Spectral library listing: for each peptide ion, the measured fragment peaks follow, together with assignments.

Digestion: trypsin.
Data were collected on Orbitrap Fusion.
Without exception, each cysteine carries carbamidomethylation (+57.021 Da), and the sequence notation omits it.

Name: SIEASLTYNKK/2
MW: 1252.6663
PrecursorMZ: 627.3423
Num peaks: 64
155.082 64
157.134 35
158.092 41
169.098 51
171.113 33
173.093 65 internal EA-CO
173.128 999 a2
175.119 231
183.113 45 b2-H2O
185.165 52
187.144 39 internal LT-CO
197.129 37 internal LT-H2O
199.144 41
199.181 71
200.138 49
201.087 36 internal EA
201.123 415 b2
205.097 64
207.086 37
213.088 34
215.140 41 internal LT
216.099 38
218.150 35
226.120 131
228.135 118
233.165 135
234.146 52
242.188 40
244.093 138
244.165 58
252.109 151
258.146 36
261.159 61
272.174 33
284.125 146
294.147 37
304.163 36
330.166 45 b3
355.200 44
389.252 56 y3
466.229 41
473.236 38
474.255 113
502.280 55
518.277 126 y9-H2O^2+
543.292 42
552.317 40 y4
566.286 45
570.789 44
653.366 110 y5
717.371 53
764.312 52
766.444 64 y6
778.401 47
831.421 48
853.479 160 y7
866.402 49
872.406 45
899.470 49
924.511 149 y8
943.451 45
1035.536 59 y9-H2O
1053.558 186 y9
1054.544 222
ID confidence: 99%

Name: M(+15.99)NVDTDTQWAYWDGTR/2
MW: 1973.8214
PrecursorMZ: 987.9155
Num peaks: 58
153.066 31
158.092 39 y1-NH3
169.097 46
171.076 37
173.421 33
175.119 254 y1
181.061 78
185.128 34
198.087 170 b2-CH4SO
200.696 36
211.143 38
217.064 274
217.082 67 internal DT
226.120 38
229.118 48
230.114 37 internal TQ
244.165 49
245.059 182 b2-NH3
251.151 39
254.149 37
262.085 999 b2
262.112 60
265.119 44
269.123 44
280.128 151
293.112 83
297.156 197 b3-CH4SO
300.119 45
316.130 46
333.154 52 a3
333.188 977 y3
344.127 86 b3-NH3
361.153 676 b3
448.215 255 y4
459.156 71 b4-NH3
476.182 196 b4
634.292 625 y5
635.303 61
745.902 88
793.292 55 b7
797.354 542 y6
868.392 589 y7
892.982 83
1054.467 631 y8
1128.587 81
1129.588 131
1136.562 71
1165.505 68 y9-NH3
1182.531 250 y9
1210.589 158
1243.608 75
1283.589 378 y10
1398.609 289 y11
1499.649 317 y12
1597.669 137 y13-NH3
1614.681 683 y13
1616.709 135
1713.746 210 y14
ID confidence: 99%